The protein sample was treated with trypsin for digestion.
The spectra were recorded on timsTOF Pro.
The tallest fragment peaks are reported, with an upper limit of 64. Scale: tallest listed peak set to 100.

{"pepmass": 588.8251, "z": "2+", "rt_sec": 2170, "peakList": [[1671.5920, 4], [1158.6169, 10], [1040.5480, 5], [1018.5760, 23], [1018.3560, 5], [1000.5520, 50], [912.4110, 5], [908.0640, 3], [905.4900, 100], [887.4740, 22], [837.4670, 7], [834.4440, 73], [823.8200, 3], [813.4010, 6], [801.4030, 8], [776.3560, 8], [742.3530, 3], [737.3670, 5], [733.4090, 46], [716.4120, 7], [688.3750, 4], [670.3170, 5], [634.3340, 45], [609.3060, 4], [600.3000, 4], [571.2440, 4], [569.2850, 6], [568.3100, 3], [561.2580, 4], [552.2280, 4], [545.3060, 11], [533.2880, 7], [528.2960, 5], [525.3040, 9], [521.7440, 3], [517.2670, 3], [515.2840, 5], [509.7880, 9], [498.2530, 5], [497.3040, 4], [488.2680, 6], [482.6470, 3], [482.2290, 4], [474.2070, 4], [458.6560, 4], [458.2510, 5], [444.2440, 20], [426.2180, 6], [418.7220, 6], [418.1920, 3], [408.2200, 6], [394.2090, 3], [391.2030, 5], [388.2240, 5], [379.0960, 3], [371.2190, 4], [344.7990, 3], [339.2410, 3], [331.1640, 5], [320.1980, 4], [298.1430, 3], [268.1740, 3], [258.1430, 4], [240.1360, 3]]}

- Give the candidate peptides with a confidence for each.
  {"SAIATVTDVTAK": "99%"}

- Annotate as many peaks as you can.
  {"y9": 905.4900, "y8": 834.4440, "y10-H2O": 1000.5520, "y7": 733.4090, "y6": 634.3340, "y10": 1018.5760, "y9-H2O": 887.4740, "b5": 444.2440, "y11++": 545.3060, "b6-H2O": 525.3040, "y10++": 509.7880, "y5": 533.2880, "y5-H2O": 515.2840}

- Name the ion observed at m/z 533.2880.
  What appears at m/z 533.2880 is y5, namely the last 5 residues (DVTAK), charge 1+.

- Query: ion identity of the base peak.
  The peak at m/z 905.4900 is assigned to y9, which represents the last 9 residues (ATVTDVTAK), charge 1+.

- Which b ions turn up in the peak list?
  b5.

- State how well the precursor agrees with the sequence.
  The mass error is -3.5 ppm, as the calculated m/z is 588.8272.